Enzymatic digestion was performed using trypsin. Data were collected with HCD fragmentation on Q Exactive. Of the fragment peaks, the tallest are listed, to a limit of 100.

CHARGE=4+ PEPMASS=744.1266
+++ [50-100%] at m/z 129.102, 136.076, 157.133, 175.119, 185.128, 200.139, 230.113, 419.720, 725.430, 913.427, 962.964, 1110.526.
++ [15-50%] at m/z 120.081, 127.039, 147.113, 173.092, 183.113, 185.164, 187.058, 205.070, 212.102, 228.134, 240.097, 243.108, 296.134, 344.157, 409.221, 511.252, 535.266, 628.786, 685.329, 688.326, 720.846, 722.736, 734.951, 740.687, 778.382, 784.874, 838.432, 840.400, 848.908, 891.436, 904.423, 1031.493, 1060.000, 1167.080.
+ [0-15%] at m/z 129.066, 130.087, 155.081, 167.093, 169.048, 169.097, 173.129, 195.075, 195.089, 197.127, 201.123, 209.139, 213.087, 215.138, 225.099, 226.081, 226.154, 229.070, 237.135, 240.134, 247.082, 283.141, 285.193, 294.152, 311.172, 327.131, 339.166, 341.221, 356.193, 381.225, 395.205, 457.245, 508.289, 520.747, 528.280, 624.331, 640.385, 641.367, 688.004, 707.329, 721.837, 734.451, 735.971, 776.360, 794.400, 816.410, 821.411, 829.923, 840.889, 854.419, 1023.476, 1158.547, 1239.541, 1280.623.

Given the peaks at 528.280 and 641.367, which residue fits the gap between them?
Delta = 113.087; match: leucine or isoleucine (L/I) (residue mass 113.084).

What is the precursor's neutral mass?
2972.477 Da; that is (m/z − 1.00728) times 4.

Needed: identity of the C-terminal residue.
Arginine, R.

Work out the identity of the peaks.
y1 at 175.119, y4 at 535.266, y6 at 838.432, y6++ at 419.720, y8++ at 520.747, y10++ at 628.786, y11++ at 685.329, y12++ at 720.846, y13++ at 784.874, y14++ at 848.908, y15++ at 913.427, y16++ at 962.964, y17++ at 1031.493, y17+++ at 688.004, y18++ at 1060.000, y19++ at 1110.526, y19+++ at 740.687, y20++ at 1167.080, y20+++ at 778.382, y22++ at 1280.623, b2 at 185.128, b5 at 528.280, b6 at 641.367, y6-NH3 at 821.411, y8-NH3 at 1023.476, y10-NH3 at 1239.541, y13-NH3++ at 776.360, y14-NH3++ at 840.400, y15-H2O++ at 904.423, y20-NH3++ at 1158.547, b5-NH3 at 511.252, b6-NH3 at 624.331, b15-NH3++ at 794.400, a2 at 157.133, int(AT-H2O) at 155.081, int(GH-CO) at 167.093, int(AT) at 173.092, int(IS-CO) at 173.129, int(IS-H2O) at 183.113, int(GH) at 195.089, int(LT-H2O) at 197.127, int(NI-CO) at 200.139, int(IS) at 201.123, int(HV-CO) at 209.139, int(TQ-H2O) at 212.102, int(LT) at 215.138, int(NI) at 228.134, int(TQ) at 230.113, int(HV) at 237.135, int(QN) at 243.108, int(TGH) at 296.134, int(NIL) at 341.221, int(TQN) at 344.157, int(QNI) at 356.193, int(TGHV) at 395.205, int(LTGH) at 409.221, immonium F at 120.081

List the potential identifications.
1) LATQNILTGHVEQQAISESDFRTQMR (confidence 0.99)

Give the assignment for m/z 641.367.
The peak at m/z 641.367 comes from b6, that is, the first 6 residues (LATQNI), charge 1+.

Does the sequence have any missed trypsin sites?
1; cleavage was missed after R22.

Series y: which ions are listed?
y1, y4, y6, y8, y10, y11, y12, y13, y14, y15, y16, y17, y18, y19, y20 and y22.